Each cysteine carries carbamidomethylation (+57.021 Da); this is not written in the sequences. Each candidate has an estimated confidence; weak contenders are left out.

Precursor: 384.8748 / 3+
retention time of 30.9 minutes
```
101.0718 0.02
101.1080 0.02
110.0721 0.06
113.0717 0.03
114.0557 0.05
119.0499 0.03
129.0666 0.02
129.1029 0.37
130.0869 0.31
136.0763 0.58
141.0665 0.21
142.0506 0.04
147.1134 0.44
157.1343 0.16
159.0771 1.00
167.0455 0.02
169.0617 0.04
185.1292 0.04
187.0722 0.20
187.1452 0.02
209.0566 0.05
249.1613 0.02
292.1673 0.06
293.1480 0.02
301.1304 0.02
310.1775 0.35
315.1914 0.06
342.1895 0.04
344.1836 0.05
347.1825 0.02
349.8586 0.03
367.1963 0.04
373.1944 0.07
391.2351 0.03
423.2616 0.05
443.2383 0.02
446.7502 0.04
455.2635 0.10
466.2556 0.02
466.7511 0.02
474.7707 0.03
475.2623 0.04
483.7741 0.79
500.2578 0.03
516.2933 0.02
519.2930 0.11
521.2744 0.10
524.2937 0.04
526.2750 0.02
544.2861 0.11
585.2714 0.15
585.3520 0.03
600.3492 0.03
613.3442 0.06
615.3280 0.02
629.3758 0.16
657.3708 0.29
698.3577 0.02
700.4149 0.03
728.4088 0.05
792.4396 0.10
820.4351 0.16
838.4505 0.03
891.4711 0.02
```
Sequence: DAGQRTTIYK
Assignment confidence: 99%
PTMs: none
Theoretical neutral mass: 1151.5935 Da
Intensity explained: 65%
Protein match: Proliferation-associated protein 2G4 (PA2G4, Q9UQ80)
Assigned peaks: 147.11 [y1] | 310.18 [y2] | 423.26 [y3] | 391.24 [y6^2] | 455.26 [y7^2] | 483.77 [y8^2] | 519.29 [y9^2] | 187.07 [b2] | 129.10 [y1-H2O] | 130.09 [y1-NH3] | 292.17 [y2-H2O] | 293.15 [y2-NH3] | 446.75 [y7-NH3^2] | 474.77 [y8-H2O^2] | 475.26 [y8-NH3^2] | 169.06 [b2-H2O] | 159.08 [a2] | 129.07 [AG internal] | 342.19 [GQR internal] | 443.24 [GQRT internal] | 101.07 [imm(Q)] | 101.11 [imm(K)] | 136.08 [imm(Y)]

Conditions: Sample organism: Homo sapiens. Sample details: method: Q Exactive, LC-MS/MS. Proteins were cut into peptides with trypsin. Fragmentation method: HCD.